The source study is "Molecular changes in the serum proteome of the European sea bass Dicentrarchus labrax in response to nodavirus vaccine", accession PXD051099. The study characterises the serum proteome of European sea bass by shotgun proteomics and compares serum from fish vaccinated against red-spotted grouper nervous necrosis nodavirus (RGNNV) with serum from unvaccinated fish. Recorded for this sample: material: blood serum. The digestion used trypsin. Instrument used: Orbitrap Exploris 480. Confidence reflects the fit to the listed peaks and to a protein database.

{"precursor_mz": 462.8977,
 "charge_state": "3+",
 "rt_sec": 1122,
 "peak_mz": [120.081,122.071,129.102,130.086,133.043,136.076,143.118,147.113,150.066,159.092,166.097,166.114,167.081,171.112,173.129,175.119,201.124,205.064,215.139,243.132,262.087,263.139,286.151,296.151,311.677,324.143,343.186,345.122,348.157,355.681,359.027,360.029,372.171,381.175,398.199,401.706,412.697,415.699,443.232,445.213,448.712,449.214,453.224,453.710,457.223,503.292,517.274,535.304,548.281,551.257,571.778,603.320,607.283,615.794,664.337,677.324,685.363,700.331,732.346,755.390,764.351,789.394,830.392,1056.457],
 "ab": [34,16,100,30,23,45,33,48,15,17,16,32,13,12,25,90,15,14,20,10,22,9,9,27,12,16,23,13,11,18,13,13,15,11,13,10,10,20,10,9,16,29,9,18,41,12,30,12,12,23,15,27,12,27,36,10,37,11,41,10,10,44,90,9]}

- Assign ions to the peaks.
  175.12 → y1+
166.11 → y2++
355.68 → y5++
615.79 → y9++
286.15 → b2+
449.21 → b3+
548.28 → b4+
677.32 → b5+
764.35 → b6+
1056.46 → b8+
443.23 → y3-NH3+
607.28 → y9-NH3++
457.22 → p-NH3+++
136.08 → immonium Y

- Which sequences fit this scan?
  REYVESYERR (confidence 99%)

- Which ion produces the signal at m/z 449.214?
  m/z 449.214, ion b3+, the first 3 residues (REY), charge 1+.

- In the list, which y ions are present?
  y1, y2, y5 and y9.

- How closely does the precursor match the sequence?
  theoretical_mz=462.8969; error=+1.8 ppm.